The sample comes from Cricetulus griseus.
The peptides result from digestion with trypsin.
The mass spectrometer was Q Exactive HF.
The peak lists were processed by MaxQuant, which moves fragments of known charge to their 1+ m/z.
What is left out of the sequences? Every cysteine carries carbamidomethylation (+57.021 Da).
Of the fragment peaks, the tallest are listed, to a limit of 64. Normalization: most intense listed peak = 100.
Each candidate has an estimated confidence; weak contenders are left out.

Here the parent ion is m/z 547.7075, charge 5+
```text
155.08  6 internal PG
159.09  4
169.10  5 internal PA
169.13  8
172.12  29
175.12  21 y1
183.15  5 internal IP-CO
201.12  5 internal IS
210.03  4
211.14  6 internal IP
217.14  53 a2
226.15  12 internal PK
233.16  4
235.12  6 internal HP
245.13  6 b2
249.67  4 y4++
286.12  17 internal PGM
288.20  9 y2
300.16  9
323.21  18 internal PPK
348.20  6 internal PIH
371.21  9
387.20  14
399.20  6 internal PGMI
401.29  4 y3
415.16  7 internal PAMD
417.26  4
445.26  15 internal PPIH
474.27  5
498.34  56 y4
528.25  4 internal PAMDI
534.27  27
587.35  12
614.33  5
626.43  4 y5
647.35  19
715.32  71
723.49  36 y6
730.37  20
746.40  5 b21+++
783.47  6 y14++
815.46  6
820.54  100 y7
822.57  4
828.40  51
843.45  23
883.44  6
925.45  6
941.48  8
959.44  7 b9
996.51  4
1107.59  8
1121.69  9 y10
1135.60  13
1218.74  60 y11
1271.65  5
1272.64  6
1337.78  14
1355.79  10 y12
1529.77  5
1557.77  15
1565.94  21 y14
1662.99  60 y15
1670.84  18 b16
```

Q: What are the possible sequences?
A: MISGRPAMDIPPIHPGMIPPKPLIR
Est. probability: 95%
Lower-ranked matches: MISGRPADMIPPIHPGMIPPKPLIR - 5%

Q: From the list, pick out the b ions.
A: b2, b9, b16 and b21.

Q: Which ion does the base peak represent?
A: m/z 820.54 is y7: the last 7 residues (PPKPLIR), charge 1+.

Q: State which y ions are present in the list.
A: y1, y2, y3, y4, y5, y6, y7, y10, y11, y12, y14 and y15.